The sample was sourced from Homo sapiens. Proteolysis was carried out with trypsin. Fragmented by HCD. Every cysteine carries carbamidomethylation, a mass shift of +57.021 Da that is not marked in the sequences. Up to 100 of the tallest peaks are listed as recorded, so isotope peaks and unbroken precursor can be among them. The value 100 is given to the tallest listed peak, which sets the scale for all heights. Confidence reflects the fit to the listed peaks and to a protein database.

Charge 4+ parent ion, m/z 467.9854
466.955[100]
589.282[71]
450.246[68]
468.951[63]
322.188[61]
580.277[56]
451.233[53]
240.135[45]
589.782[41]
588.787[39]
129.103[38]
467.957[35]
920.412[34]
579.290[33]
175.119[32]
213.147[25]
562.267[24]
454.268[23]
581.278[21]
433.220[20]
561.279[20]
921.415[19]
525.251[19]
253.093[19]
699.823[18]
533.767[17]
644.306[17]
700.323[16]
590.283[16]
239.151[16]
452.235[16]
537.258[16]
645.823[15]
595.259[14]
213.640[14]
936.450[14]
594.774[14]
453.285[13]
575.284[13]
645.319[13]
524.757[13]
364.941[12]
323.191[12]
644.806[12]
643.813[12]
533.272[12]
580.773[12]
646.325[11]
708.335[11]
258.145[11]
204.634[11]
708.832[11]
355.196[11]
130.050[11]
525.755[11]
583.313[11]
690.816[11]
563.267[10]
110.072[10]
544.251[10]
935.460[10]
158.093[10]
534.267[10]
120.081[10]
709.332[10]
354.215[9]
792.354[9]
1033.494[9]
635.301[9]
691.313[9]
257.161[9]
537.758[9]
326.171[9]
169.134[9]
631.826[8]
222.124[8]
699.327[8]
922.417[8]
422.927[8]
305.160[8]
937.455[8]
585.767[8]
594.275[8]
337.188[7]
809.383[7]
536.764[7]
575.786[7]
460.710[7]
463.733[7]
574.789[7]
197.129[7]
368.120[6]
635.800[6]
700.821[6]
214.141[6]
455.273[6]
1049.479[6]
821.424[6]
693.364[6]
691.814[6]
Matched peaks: 175.119 is y(1); 322.188 is y(2); 450.246 is y(3); 579.290 is y(4); 821.424 is y(6); 936.450 is y(7); 537.258 is y(8)++; 594.774 is y(9)++; 644.306 is y(10)++; 257.161 is b(2); 354.215 is b(3); 453.285 is b(4); 524.757 is b(9)++; 589.282 is b(10)++; 645.823 is b(11)++; 158.093 is y(1)-NH3; 305.160 is y(2)-NH3; 433.220 is y(3)-NH3; 561.279 is y(4)-H2O; 562.267 is y(4)-NH3; 585.767 is y(9)-H2O++; 635.301 is y(10)-H2O++; 699.823 is y(11)-H2O++; 239.151 is b(2)-H2O; 240.135 is b(2)-NH3; 337.188 is b(3)-NH3; 580.277 is b(10)-H2O++; 463.733 is prec-NH3++++; 169.134 is int PV-CO; 197.129 is int PV; 253.093 is int DH; 326.171 is int PVE; 368.120 is int DHD; 110.072 is H immonium; 120.081 is F immonium; 323.191 is y(2) M+1; 537.758 is y(8)++ M+1; 563.267 is y(4)-NH3 M+1; 580.773 is b(10)-H2O++ M+1; 589.782 is b(10)++ M+1; 590.283 is b(10)++ M+2; 635.800 is y(10)-H2O++ M+1; 644.806 is y(10)++ M+1; 646.325 is b(11)++ M+1; 700.323 is y(11)-H2O++ M+1; 700.821 is y(11)-H2O++ M+2; 937.455 is y(7) M+1
Top candidate: KQPVEVDHDQ(deam)LEQFR (prob. 0.65); else KQ(deam)PVEVDHDQLEQFR (prob. 0.30); else KQPVEVDHDQLEQ(deam)FR (prob. 0.05)
Positional isomers that this scan does not fully resolve.
Protein: Carbonic anhydrase 5B, mitochondrial (CA5B, Q9Y2D0)
Precursor neutral mass: 1867.912 Da